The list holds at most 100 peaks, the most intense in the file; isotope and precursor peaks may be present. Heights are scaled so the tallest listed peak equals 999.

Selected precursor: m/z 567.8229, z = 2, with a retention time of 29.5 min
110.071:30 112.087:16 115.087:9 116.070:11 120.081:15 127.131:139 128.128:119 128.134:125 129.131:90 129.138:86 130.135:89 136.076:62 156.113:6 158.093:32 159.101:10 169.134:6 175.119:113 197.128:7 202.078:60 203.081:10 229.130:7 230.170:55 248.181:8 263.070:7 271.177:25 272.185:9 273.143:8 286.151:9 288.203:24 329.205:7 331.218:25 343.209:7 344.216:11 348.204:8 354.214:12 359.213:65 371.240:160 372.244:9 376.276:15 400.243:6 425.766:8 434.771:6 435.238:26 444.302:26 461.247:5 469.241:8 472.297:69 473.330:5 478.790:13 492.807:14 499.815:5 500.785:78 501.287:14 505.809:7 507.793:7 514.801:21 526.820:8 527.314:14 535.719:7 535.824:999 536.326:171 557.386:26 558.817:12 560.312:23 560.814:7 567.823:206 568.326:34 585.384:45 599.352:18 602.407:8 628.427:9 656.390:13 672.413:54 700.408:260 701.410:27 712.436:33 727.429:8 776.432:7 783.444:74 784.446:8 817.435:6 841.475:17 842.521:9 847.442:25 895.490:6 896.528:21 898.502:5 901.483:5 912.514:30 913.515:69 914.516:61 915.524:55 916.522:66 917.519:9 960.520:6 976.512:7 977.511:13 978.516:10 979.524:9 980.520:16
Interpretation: (tmt)-EIIDM(ox)LR
P(correct): 99%
Modifications: a TMT 6/10/11-plex tag on the N-terminus and oxidation on M5; Molecular formula: C46[13C]4H88N11[15N]O15S; Monoisotopic mass: 1133.6317 Da; Error: -0.4 ppm; Neutral mass: 1133.631 Da; Residues the ladder does not order: none
What each peak is: 175.119 y1, 288.203 y2, 435.238 y3, 776.432 y6, 359.213 b1, 472.297 b2, 585.384 b3, 700.408 b4, 847.442 b5, 960.520 b6, 158.093 y1-NH3, 271.177 y2-NH3, 371.240 y3-CH4SO, 599.352 y5-CH4SO, 712.436 y6-CH4SO, 783.444 b5-CH4SO, 896.528 b6-CH4SO, 331.218 a1, 444.302 a2, 557.386 a3, 672.413 a4, 535.824 precursor-CH4SO^2, 558.817 precursor-H2O^2, 567.823 precursor^2, 112.087 immonium R-NH3, 230.170 tag ion, 127.131 tag reporter, 128.128 tag reporter, 128.134 tag reporter, 129.131 tag reporter, 129.138 tag reporter, 130.135 tag reporter, 372.244 y3-CH4SO isotope, 536.326 precursor-CH4SO^2 isotope, 568.326 precursor^2 isotope, 701.410 b4 isotope, 784.446 b5-CH4SO isotope

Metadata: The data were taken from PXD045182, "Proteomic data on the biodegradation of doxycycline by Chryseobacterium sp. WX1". The specimen is from Chryseobacterium sp. P567. The sample: strain: WX1; material: cells; time: 24 h; medium: doxycycline degradation medium. Proteolytic enzyme: trypsin. The mass spectrometer used was Orbitrap Exploris 480, with HCD as the fragmentation method.